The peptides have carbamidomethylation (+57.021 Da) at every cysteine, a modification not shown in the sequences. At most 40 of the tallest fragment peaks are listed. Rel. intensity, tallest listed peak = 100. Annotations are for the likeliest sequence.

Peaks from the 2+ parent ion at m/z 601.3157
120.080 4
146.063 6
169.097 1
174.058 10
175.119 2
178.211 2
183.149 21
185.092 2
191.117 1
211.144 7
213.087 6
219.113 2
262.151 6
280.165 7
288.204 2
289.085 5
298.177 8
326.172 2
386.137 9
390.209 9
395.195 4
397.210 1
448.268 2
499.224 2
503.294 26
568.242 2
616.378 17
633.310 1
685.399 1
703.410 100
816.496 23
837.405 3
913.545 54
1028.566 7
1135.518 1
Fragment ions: 175.119 [y_1+ +R]; 262.151 [y_2+ +S]; 390.209 [y_3+ +Q]; 503.294 [y_4+ +L]; 616.378 [y_5+ +I]; 703.410 [y_6+ +S]; 816.496 [y_7+ +I]; 913.545 [y_8+ +P]; 1028.566 [y_9+ +D]; 174.058 [b_1+ +(ac)-M]; 289.085 [b_2+ +D]; 386.137 [b_3+ +P]; 499.224 [b_4+ +I]; 685.399 [y_6-H2O+]; 448.268 [y_8-H2O++]; 568.242 [b_5-H2O+]; 146.063 [a_1+]; 183.149 [int(PI-CO)]; 185.092 [int(DP-CO)]; 211.144 [int(PI)]; 213.087 [int(DP)]; 280.165 [int(PIS-H2O)]; 298.177 [int(PIS)]; 326.172 [int(DPI)]
Best hit: (ac)-MDPISILQSR
Posterior probability: 99%
Not ruled out: none
Modified residues: acetylation on the N-terminus
Elemental formula: C51H88N14O17S
Monoisotopic mass: 1200.6173 Da
Mass error: -0.3 ppm
Bonds covered: 9 of 9
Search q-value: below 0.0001
Precursor neutral mass: 1200.617 Da
Residues the ladder does not order: none

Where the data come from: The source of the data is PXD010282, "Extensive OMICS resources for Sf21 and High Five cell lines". The study covers Spodoptera frugiperda and Trichoplusia ni. Experimental condition: strain: High Five; material: cells; extract: tryptic peptides, high pH reversed-phase prefractionated; method: MaxQuant Andromeda peak list, HCD FTMS. Protein digestion was performed with trypsin. The software merged each recognised isotope cluster into one peak at charge 1.